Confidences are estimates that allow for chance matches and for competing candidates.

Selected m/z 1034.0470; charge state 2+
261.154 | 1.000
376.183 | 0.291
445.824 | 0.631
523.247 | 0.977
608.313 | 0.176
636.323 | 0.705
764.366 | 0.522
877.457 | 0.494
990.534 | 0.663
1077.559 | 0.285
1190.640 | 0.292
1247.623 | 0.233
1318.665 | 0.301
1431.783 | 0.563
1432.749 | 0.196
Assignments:
261.154,y2 +NK
376.183,y3 +D
523.247,y4 +F
636.323,y5 +I
1077.559,y9
1190.640,y10 +I
764.366,b6
877.457,b7 +L
990.534,b8 +I
1247.623,b10 +QE
1318.665,b11 +A
1431.783,b12 +L
Putative peptide: LEQQHQLIQEALIFDNK (99%)
Chemical formula: C92H147N25O29 | Monoisotopic mass: 2066.0797 Da | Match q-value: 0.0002

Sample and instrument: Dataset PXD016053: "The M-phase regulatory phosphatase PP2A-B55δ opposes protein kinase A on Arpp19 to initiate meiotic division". Sample from Xenopus laevis. The study asks which phosphatase dephosphorylates Arpp19 at serine 109 to release Xenopus oocytes from prophase arrest in response to progesterone, and identifies PP2A-B55δ. Proteomic analysis by LC-MS/MS was used in support of this work. Cleaved with trypsin. Spectrometer: Q Exactive Plus.